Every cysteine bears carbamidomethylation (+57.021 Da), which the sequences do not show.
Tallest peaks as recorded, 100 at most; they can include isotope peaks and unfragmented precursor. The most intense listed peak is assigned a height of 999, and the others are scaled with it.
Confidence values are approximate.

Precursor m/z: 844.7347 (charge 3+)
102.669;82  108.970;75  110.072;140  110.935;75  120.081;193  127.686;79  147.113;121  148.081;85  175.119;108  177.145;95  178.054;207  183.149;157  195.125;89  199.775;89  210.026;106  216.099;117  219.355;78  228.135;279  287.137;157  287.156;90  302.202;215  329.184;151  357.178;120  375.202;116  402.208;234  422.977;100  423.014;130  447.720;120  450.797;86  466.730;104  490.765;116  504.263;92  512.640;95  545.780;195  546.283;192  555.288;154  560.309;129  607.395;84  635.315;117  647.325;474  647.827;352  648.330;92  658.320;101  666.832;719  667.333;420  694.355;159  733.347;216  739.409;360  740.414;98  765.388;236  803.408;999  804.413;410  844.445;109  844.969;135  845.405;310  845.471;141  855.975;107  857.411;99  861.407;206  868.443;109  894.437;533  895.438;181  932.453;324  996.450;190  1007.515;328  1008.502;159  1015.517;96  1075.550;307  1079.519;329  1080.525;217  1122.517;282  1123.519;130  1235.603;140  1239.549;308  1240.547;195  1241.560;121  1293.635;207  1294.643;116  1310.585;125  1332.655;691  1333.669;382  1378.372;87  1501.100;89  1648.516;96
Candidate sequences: {"HEQLSVAEITNACFEPANQM(ox)VK": 0.99}
Error: +1.5 ppm | Backbone bonds with an ion: 11 of 21 | Precursor neutral mass: 2531.182 Da | Cleavage: one end was not made by the enzyme | Order taken from the database: H1-V6, T10-N11, P16-A17, N18-V21
Fragment annotation: 110.072 is H immonium; 120.081 is F immonium; 147.113 is y1; 216.099 is internal TN; 287.137 is internal TNA; 329.184 is internal QLS; 402.208 is y7^2; 447.720 is b8^2; 466.730 is y8^2; 504.263 is b9^2; 545.780 is b10-18^2; 546.283 is b10-18^2 iso1; 635.315 is y5; 647.325 is b12^2; 647.827 is b12^2 iso1; 648.330 is b12^2 iso2; 694.355 is b6; 739.409 is y7-64; 740.414 is y7-64 iso1; 765.388 is b7; 803.408 is y7; 804.413 is y7 iso1; 894.437 is b8; 895.438 is b8 iso1; 932.453 is y8; 1007.515 is b9; 1015.517 is y9-64; 1079.519 is y9; 1080.525 is y9 iso1; 1239.549 is y10; 1240.547 is y10 iso1; 1241.560 is y10 iso2; 1293.635 is b12; 1294.643 is b12 iso1; 1310.585 is y11

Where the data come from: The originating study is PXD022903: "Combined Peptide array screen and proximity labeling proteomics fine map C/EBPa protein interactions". The sample is from Homo sapiens. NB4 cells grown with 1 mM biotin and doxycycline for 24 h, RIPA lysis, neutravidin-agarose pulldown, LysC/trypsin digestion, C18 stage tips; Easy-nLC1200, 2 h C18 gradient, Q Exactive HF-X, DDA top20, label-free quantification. Sample conditions: strain: NB4; material: cells; extract: neutravidin pulldown of biotinylated proteins; method: BioID, label-free DDA, Q Exactive HF-X. Digestion: trypsin. Precursor fragmentation: HCD.